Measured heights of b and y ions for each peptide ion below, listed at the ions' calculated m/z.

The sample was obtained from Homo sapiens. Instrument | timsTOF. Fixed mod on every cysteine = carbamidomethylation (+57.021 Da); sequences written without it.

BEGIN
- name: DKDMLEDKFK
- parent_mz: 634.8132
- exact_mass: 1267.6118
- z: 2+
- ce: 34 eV
244.13	564 b2
359.16	427 b3
422.28	193 y3
537.30	999 y4
603.28	379 b5
666.35	774 y5
779.43	411 y6
847.35	814 b7
910.47	177 y7
975.45	193 b8
1025.50	500 y8
END

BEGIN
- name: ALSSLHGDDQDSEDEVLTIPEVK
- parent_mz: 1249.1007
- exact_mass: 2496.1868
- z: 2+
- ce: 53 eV
472.28	400 y4
585.36	542 y5
609.34	714 b6
781.38	828 b8
799.49	128 y7
896.41	642 b9
1027.60	999 y9
1139.50	928 b11
END

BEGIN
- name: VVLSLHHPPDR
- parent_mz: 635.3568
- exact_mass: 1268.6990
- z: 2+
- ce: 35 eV
199.14	423 b2
312.23	49 b3
387.20	434 y3
399.26	840 b4
484.25	999 y4
621.31	329 y5
649.40	604 b6
758.37	401 y6
786.46	521 b7
871.45	368 y7
958.49	368 y8
1071.57	357 y9
1095.59	527 b10
END

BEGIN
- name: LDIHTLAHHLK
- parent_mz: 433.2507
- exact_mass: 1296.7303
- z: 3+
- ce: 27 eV
359.72	252 y6^2
397.26	417 y3
410.25	708 y7^2
451.25	496 b8^2
478.77	904 y8^2
479.26	913 b4
519.78	826 b9^2
534.31	999 y4
535.32	904 y9^2
580.31	79 b5
592.83	401 y10^2
605.35	724 y5
718.44	299 y6
764.43	440 b7
819.48	527 y7
956.54	401 y8
END